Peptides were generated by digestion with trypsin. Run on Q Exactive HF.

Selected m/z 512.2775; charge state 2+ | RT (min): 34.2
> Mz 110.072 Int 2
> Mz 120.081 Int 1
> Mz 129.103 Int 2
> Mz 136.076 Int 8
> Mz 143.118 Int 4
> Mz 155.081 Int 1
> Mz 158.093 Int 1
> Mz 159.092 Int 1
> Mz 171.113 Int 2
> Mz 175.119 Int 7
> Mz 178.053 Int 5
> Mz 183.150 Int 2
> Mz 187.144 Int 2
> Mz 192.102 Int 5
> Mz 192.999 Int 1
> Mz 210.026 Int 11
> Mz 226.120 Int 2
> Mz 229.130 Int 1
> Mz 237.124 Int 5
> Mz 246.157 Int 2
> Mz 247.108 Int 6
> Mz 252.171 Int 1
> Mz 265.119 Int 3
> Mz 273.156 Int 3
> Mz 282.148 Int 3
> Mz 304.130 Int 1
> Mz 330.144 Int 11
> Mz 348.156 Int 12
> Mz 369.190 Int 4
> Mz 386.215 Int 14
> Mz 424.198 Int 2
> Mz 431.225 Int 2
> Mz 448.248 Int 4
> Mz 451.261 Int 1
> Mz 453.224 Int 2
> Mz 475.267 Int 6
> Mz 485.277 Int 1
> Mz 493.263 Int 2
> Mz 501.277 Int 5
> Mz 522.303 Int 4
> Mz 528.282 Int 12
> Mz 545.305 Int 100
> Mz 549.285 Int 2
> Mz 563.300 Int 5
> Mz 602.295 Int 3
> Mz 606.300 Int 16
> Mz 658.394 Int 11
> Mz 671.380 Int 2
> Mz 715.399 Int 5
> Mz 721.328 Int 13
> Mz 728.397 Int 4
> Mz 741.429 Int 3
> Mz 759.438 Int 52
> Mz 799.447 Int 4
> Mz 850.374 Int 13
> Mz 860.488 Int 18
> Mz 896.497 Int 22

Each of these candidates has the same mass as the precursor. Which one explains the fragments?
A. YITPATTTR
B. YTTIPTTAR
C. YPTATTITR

B (YTTIPTTAR). Count the b and y ions that match: 2 for A, 9 for B and 2 for C.

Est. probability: 99%
Matched peaks: 136.076 imm. Y, 158.093 y1-NH3, 175.119 y1, 229.130 y2-NH3, 237.124 a2, 246.157 y2, 247.108 b2-H2O, 265.119 b2, 273.156 y5++, 348.156 b3-H2O, 431.225 y4-NH3, 448.248 y4, 528.282 y5-NH3, 545.305 y5, 658.394 y6, 741.429 y7-H2O, 759.438 y7, 860.488 y8